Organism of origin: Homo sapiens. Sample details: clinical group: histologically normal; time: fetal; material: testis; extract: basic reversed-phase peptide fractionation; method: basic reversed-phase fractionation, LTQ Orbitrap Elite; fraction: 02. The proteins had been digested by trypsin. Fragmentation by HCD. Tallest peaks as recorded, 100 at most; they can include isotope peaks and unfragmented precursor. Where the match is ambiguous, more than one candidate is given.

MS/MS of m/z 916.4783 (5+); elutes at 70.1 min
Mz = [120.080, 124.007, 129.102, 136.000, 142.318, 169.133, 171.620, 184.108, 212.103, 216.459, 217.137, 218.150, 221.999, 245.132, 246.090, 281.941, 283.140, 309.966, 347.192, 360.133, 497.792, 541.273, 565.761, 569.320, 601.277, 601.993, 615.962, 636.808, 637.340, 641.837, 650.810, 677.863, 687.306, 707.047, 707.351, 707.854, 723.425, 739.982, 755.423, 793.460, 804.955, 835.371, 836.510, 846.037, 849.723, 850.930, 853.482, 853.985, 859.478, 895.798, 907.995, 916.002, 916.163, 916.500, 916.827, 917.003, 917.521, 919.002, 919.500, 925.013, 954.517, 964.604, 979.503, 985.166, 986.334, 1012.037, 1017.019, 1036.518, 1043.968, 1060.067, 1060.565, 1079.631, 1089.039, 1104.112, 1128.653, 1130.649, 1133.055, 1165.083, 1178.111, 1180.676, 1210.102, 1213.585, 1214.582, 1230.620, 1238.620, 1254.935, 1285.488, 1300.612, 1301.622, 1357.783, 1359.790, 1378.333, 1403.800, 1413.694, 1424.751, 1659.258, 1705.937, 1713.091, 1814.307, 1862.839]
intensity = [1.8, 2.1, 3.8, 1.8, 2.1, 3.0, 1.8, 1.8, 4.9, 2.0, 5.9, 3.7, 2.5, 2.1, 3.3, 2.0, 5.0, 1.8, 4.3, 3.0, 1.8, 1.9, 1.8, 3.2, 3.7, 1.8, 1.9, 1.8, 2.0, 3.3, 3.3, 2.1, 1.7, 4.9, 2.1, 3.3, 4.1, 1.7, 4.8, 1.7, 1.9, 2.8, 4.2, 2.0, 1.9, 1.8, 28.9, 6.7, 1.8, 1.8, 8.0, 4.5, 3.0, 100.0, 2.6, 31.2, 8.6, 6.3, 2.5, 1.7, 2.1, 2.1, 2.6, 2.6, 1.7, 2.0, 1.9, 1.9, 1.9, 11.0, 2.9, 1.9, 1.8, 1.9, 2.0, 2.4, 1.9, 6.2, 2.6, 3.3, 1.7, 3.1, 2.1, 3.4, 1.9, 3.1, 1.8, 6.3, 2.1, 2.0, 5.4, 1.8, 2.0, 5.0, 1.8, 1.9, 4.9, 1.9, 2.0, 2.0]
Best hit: MLQEDELRDAVLLVFANKQDMPNAMPVSELTDKLGLQHLR (confidence 0.90)
Monoisotopic mass: 4577.3444 Da; Share of listed intensity explained: 36%; Protein: ADP-ribosylation factor 5 (ARF5, P84085); Protein positions: 110-149; Taxon: Homo sapiens; Order not shown by the fragments: M1-L2, Q3-D9, L13-V14, F15-N17, K18-D20, P22-N23, S28-L30, G35-R40
Peak identities: 120.080: Imm-F, 184.108: internal PN-CO, 212.103: internal PN, 217.137: a2, 245.132: b2, 283.140: internal PNA, 565.761: b9(2+), 569.320: y15(3+), 601.277: b10(2+), 650.810: b11(2+), 707.047: y19(3+), 707.351: b12(2+), 707.854: b12(2+) iso1, 723.425: y6, 755.423: y13(2+), 804.955: y14(2+), 836.510: y7, 853.482: y15(2+), 853.985: y15(2+) iso1, 919.002: y16(2+), 919.500: y16(2+) iso1, 954.517: y17(2+), 964.604: y8, 979.503: b17(2+), 985.166: y26(3+), 1060.067: y19(2+), 1060.565: y19(2+) iso1, 1079.631: y9, 1165.083: b20(2+), 1180.676: y10, 1230.620: b21(2+), 1238.620: y22-NH3(2+), 1300.612: b11, 1301.622: b11 iso1, 1413.694: b12, 1705.937: y15